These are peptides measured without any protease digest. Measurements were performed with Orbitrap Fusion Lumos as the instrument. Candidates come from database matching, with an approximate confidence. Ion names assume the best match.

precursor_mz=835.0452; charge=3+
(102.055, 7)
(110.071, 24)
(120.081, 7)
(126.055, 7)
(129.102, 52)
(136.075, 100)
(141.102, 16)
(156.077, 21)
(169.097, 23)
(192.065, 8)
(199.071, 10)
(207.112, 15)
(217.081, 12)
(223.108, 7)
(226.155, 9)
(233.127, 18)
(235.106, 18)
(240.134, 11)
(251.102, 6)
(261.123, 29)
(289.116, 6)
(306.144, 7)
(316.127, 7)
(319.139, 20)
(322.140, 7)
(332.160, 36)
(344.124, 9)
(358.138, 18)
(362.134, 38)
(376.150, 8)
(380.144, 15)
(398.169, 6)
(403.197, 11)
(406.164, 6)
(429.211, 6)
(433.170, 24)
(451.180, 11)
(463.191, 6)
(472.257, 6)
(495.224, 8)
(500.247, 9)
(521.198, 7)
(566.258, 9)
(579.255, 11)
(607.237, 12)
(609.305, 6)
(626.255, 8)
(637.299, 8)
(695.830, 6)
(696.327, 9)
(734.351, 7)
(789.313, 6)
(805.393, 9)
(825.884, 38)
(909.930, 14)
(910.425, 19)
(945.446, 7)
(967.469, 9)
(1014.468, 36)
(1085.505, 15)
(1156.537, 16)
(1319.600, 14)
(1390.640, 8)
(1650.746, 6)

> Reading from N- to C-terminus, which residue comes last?
Tyrosine, written Y.

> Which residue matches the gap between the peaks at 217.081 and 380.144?
Subtraction gives 163.063, which matches the residue mass of tyrosine (Y) (163.063).

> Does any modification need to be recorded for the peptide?
None.

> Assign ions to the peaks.
319.139 = y2 +HY | 406.164 = y3 +S | 463.191 = y4 +G | 626.255 = y5 +Y | 789.313 = y6 +Y | 1014.468 = y8 +PK | 1085.505 = y9 +A | 1156.537 = y10 +A | 1319.600 = y11 +Y | 1390.640 = y12 +A | 695.830 = y12^2 | 1650.746 = y14 +PY | 825.884 = y14^2 | 909.930 = y16^2 +PA | 945.446 = y17^2 +A | 217.081 = b2 +ES | 380.144 = b3 +Y | 451.180 = b4 +A | 199.071 = b2-H2O | 362.134 = b3-H2O | 433.170 = b4-H2O | 102.055 = a1 | 141.102 = int(AP-CO) | 169.097 = int(AP) | 207.112 = int(YA-CO) | 223.108 = int(SY-CO) | 226.155 = int(PK) | 233.127 = int(PY-CO) | 235.106 = int(YA) | 240.134 = int(APA) | 251.102 = int(SY) | 261.123 = int(PY) | 306.144 = int(AYA) | 322.140 = int(SYA) | 332.160 = int(YAP) | 398.169 = int(YAY) | 403.197 = int(AYAP) | 429.211 = int(PAPY) | 495.224 = int(PYAY) | 500.247 = int(PAPYA) | 566.258 = int(PYAYA) | 609.305 = int(PKYYG) | 637.299 = int(PYAYAA) | 110.071 = immonium H | 136.075 = immonium Y | 696.327 = y12^2 M+1 | 910.425 = y16^2 M+1

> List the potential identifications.
- ESYAYAPAPYAYAAPKYYGSHY - high

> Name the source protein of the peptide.
Uncharacterized protein LOC103512796 (LOC103512796, A0A1S4EG08), residues 160 to 181 (shared; other genes: 1).

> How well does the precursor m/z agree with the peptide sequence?
Referenced to the computed m/z of 835.0462, the error is -1.2 ppm.